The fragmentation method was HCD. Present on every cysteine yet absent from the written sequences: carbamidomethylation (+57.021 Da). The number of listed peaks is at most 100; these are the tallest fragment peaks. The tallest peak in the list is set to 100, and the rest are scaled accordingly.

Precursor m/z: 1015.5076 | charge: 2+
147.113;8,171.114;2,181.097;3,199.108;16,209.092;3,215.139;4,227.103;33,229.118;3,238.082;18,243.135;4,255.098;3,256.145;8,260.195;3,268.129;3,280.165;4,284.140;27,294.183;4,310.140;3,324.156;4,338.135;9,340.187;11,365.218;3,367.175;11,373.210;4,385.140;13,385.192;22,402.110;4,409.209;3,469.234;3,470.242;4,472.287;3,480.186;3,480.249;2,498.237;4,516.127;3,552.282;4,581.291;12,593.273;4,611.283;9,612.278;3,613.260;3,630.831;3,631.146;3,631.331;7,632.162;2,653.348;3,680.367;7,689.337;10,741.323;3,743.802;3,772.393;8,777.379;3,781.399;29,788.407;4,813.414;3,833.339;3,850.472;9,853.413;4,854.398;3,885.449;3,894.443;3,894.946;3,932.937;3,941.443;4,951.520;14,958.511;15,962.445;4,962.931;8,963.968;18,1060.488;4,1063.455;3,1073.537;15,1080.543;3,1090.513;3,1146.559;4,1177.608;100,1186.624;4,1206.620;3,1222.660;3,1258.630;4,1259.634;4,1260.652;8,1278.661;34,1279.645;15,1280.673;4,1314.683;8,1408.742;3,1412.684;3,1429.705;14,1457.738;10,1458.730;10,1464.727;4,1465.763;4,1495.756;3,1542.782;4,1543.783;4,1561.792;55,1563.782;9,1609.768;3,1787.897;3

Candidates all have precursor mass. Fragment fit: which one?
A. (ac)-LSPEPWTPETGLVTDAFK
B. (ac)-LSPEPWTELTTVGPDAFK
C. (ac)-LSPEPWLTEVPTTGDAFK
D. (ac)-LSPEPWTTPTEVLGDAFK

A, that is, (ac)-LSPEPWTPETGLVTDAFK.

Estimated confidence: 99%
Ion assignments: y1 at 147.11 | internal GL at 171.11 | internal TP-H2O at 181.10 | internal TP at 199.11 | internal PE-H2O at 209.09 | a2 at 215.14 | internal PE at 227.10 | b2 at 243.14 | internal PW-CO at 256.15 | internal PW at 284.14 | y2 at 294.18 | internal PEP at 324.16 | b3 at 340.19 | y3 at 365.22 | b4 at 469.23 | y4 at 480.25 | y5 at 581.29 | internal PEPWT at 611.28 | y12-H2O(2+) at 630.83 | y12-NH3(2+) at 631.33 | y6 at 680.37 | y14-H2O(2+) at 772.39 | y14(2+) at 781.40 | y8 at 850.47 | b7 at 853.41 | y16-H2O(2+) at 885.45 | y16(2+) at 894.44 | y16(2+) iso1 at 894.95 | y9 at 951.52 | y10 at 1080.54 | y11 at 1177.61 | y12-H2O at 1260.65 | y12 at 1278.66 | y13 at 1464.73 | y14-H2O at 1543.78 | y14 at 1561.79 | y16 at 1787.90